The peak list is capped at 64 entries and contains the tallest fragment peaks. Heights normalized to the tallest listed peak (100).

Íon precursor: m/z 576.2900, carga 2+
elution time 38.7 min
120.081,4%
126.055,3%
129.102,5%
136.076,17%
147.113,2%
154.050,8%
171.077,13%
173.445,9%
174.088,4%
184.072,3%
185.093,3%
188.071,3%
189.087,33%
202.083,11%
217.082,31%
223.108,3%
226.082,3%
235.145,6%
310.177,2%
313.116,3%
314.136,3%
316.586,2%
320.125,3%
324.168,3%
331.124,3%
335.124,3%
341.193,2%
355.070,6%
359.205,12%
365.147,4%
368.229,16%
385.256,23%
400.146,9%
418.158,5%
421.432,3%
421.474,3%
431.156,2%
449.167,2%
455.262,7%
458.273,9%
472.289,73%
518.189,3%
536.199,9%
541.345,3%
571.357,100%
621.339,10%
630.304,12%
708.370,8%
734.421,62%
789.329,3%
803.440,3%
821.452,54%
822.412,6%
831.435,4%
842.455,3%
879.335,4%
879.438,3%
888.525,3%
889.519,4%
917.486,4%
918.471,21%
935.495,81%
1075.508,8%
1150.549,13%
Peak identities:
m/z 385.256: y3 +PRI
m/z 472.289: y4 +S
m/z 571.357: y5 +V
m/z 734.421: y6 +Y
m/z 821.452: y7 +S
m/z 935.495: y8 +N
m/z 217.082: b2 +SE
m/z 331.124: b3 +N
m/z 418.158: b4 +S
m/z 368.229: y3-NH3
m/z 455.262: y4-NH3
m/z 359.205: y6-NH3^2+
m/z 803.440: y7-H2O
m/z 917.486: y8-H2O
m/z 918.471: y8-NH3
m/z 313.116: b3-H2O
m/z 400.146: b4-H2O
m/z 189.087: a2
m/z 174.088: int. NS-CO
m/z 184.072: int. NS-H2O
m/z 185.093: int. SP
m/z 202.083: int. NS
m/z 341.193: int. SPR
m/z 365.147: int. NSY
m/z 136.076: immonium Y
Suggested sequence: SENSYVSPRI - almost certain, 99%
Modified residues: none; Elemental formula: C49H78N14O18; Theoretical neutral mass: 1150.5619 Da; Precursor mass error: +3.1 ppm; Share of listed intensity explained: 75%; Bonds covered: 6 of 9; Residues the ladder does not order: S1-E2, P8-I10

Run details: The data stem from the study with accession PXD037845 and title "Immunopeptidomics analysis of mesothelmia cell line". Species of origin: Homo sapiens. Digestion enzyme: none used. Data were collected on Orbitrap Fusion.